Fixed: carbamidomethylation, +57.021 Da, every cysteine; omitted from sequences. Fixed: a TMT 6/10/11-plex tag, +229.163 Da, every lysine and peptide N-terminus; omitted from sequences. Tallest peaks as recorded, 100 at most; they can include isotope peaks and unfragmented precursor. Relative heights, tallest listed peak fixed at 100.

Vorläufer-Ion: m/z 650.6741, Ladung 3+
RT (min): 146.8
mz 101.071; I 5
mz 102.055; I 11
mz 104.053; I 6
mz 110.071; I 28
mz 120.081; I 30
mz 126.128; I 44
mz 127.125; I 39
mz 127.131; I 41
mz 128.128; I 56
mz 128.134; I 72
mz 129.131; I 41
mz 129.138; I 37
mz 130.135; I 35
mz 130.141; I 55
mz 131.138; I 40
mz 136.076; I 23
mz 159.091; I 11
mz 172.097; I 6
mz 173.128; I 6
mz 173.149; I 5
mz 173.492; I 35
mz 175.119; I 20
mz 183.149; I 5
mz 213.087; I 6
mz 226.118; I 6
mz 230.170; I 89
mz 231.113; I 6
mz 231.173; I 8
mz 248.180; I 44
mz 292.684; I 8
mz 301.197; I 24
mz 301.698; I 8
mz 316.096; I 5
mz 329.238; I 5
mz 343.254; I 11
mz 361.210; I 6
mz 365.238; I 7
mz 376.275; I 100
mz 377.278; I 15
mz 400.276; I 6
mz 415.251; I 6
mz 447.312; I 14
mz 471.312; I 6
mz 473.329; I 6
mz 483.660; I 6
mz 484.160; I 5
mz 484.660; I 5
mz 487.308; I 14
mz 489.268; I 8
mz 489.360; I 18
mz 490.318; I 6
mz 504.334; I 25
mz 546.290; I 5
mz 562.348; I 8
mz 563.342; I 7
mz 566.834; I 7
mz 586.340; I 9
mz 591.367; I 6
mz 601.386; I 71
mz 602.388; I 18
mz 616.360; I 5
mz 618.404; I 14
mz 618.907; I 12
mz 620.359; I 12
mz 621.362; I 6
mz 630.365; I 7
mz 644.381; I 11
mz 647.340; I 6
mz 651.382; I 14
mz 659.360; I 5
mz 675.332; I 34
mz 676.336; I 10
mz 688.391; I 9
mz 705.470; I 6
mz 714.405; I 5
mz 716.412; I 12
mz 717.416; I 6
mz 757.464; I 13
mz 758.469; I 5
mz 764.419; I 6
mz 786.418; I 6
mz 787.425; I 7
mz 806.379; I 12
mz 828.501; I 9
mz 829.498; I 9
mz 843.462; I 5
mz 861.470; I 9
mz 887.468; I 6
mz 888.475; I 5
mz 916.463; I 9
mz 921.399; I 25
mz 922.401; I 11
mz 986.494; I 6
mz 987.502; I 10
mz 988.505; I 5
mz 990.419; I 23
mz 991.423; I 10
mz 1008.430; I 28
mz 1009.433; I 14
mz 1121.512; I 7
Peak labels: {"101.071": "Imm-Q", "102.055": "Imm-E", "104.053": "Imm-M", "126.128": "tag reporter", "127.125": "tag reporter", "127.131": "tag reporter", "128.128": "tag reporter", "128.134": "tag reporter", "129.131": "tag reporter", "129.138": "tag reporter", "130.135": "tag reporter", "130.141": "tag reporter", "131.138": "tag reporter", "230.170": "whole tag", "231.173": "whole tag isotope", "292.684": "y3-NH3(2+)", "301.197": "y3(2+)", "301.698": "y3(2+) isotope", "361.210": "b1", "376.275": "y1", "377.278": "y1 isotope", "415.251": "y5(2+)", "487.308": "y2-NH3", "489.268": "b2", "504.334": "y2", "546.290": "b3", "601.386": "y3", "602.388": "y3 isotope", "647.340": "a4", "675.332": "b4", "676.336": "b4 isotope", "716.412": "y4", "717.416": "y4 isotope", "806.379": "b5", "921.399": "b6", "922.401": "b6 isotope", "990.419": "b7-H2O", "991.423": "b7-H2O isotope", "1008.430": "b7", "1009.433": "b7 isotope", "1121.512": "b8"}
Hits:
1. MQGEMDSLLDPQK: 99%
Chemical formula: C77[13C]8H142N18[15N]2O27S2 | Theoretical neutral mass: 1949.0004 Da | Explained intensity: 65% | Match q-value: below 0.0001 | Precursor neutral mass: 1949.000 Da | Order taken from the database: none

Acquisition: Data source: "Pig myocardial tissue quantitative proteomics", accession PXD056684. The biological material was derived from Sus scrofa domesticus. Recorded for this sample: strain: Large White; material: myocardial tissue. The sample was digested using trypsin. The spectra come from Orbitrap Fusion, and fragmentation was by HCD.